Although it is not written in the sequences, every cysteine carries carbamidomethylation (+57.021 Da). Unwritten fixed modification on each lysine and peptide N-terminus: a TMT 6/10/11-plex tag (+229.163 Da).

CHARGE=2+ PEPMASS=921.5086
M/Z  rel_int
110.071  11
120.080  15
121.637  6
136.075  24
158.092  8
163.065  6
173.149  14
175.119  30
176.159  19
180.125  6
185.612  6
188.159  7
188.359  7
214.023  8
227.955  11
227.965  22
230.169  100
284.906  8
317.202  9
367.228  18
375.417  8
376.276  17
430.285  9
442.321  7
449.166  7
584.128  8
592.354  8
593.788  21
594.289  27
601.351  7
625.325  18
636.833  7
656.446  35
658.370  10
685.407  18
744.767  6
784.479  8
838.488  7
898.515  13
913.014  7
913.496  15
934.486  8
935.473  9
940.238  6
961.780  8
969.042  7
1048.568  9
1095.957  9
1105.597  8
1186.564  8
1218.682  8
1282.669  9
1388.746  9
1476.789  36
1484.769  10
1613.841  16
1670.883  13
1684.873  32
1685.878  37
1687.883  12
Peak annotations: {"whole tag": 230.169, "y6": 656.446, "y1": 175.119, "b9^2 isotope": 594.289, "b9^2": 593.788, "b1": 367.228, "b4": 625.325, "imm(F)": 120.080, "imm(H)": 110.071, "y13": 1388.746, "y1-17": 158.092, "b9": 1186.564, "GFED internal": 449.166}
Best candidate: HSGNIGFEDILAIAR
Reliability: fairly high
Could also be: none
Modified residues: only the fixed ones; Molecular formula: C79[13C]4H133N22[15N]O24; Calculated mass: 1840.9998 Da; Backbone bonds with an ion: 5 of 14; Neutral mass: 1841.003 Da; Order not fixed by the main ion series: G3-N4, I5-D9, I10-A14

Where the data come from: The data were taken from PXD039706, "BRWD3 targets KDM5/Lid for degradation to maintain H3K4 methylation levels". The sample is from Drosophila melanogaster. Sample conditions: material: embryos; time: 18-24 h after egg laying; extract: anti-HA immunoprecipitation; mixed conditions: BRWD3-HA IP and Oregon-R control IP, 3 replicates each. Digested with trypsin. Recorded with HCD fragmentation (instrument: Orbitrap Fusion).